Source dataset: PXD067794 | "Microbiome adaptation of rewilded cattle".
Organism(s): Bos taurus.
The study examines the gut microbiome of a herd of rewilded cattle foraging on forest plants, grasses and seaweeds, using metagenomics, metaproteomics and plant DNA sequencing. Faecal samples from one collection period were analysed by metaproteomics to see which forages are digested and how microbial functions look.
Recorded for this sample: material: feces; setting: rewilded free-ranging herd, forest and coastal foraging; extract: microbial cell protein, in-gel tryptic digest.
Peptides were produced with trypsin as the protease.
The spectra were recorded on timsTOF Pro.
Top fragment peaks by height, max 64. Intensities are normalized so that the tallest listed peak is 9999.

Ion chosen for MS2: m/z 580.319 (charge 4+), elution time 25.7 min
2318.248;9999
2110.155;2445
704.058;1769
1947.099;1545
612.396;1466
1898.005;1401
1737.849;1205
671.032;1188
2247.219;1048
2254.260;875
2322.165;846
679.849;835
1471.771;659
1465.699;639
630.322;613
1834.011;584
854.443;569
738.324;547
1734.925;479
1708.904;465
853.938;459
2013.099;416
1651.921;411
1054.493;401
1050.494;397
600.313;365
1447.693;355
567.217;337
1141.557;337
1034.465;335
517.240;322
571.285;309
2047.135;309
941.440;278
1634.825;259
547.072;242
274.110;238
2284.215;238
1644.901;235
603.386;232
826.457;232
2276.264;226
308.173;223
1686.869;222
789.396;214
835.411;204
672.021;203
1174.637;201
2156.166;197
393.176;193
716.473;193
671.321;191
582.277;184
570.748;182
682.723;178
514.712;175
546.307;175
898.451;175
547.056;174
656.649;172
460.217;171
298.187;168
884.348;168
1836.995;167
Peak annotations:
y5 612.396
y15 1651.921
y15++ 826.457
y16+++ 600.313
y17 1898.005
y18+++ 671.032
y19 2110.155
y19+++ 704.058
y20 2247.219
b3 308.173
b16++ 853.938
y5-NH3++ 298.187
y17-CH4SO 1834.011
y18-CH4SO 1947.099
prec 2318.248
b16++ iso1 854.443
Best match: AHVIVM(ox)AATNRPNSIDPALRR (fairly confident)
Modifications: oxidation on M6
Molecular formula: C98H168N34O29S
Calculated monoisotopic mass: 2317.2437 Da
Matched intensity: 59%
Backbone bonds with an ion: 7 of 20
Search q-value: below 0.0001